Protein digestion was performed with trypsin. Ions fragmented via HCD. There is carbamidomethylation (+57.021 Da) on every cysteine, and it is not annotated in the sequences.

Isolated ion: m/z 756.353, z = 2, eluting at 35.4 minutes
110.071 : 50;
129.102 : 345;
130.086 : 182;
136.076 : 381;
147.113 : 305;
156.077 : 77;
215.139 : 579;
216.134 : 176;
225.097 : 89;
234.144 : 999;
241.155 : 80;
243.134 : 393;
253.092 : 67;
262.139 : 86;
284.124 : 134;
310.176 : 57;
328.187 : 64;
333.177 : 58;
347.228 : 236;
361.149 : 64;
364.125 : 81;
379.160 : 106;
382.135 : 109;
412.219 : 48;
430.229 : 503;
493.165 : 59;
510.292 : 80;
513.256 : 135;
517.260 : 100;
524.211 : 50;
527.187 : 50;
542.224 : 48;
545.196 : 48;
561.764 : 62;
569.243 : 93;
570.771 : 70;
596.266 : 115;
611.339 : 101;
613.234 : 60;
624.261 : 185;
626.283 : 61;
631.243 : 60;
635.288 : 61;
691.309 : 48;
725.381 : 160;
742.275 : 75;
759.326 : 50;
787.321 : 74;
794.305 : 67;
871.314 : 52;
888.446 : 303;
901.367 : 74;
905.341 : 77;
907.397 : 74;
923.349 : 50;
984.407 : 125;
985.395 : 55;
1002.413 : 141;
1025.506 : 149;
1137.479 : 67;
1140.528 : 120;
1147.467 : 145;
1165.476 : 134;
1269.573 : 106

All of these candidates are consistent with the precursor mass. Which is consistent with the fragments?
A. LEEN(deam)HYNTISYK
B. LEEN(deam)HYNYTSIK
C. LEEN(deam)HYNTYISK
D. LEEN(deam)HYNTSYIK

Best fit: C

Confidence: confident, 99%
Matched peaks: 234.144 = y2 | 215.139 = a2 | 243.134 = b2 | 136.076 = immonium Y | 129.102 = y1-H2O | 147.113 = y1 | 888.446 = y7 | 347.228 = y3 | 624.261 = b5 | 130.086 = y1-NH3 | 216.134 = y2-H2O | 725.381 = y6 | 1025.506 = y8 | 1147.467 = b9-H2O | 1002.413 = b8 | 513.256 = y8 2+ | 1165.476 = b9 | 984.407 = b8-H2O | 1140.528 = y9 | 596.266 = a5 | 382.135 = int. EN(deam)H | 1269.573 = y10 | 379.160 = int. YNT | 611.339 = y5 | 225.097 = int. N(deam)H-CO | 364.125 = int. EN(deam)H-H2O | 510.292 = y4 | 787.321 = b6 | 901.367 = b7 | 570.771 = y9 2+ | 1137.479 = a9 | 253.092 = int. N(deam)H | 361.149 = int. YNT-H2O | 561.764 = y9-H2O 2+ | 626.283 = y10-H2O 2+ | 635.288 = y10 2+ | 985.395 = b8-NH3 | 759.326 = a6 | 110.071 = immonium H | 545.196 = int. EN(deam)HY | 542.224 = int. YNTY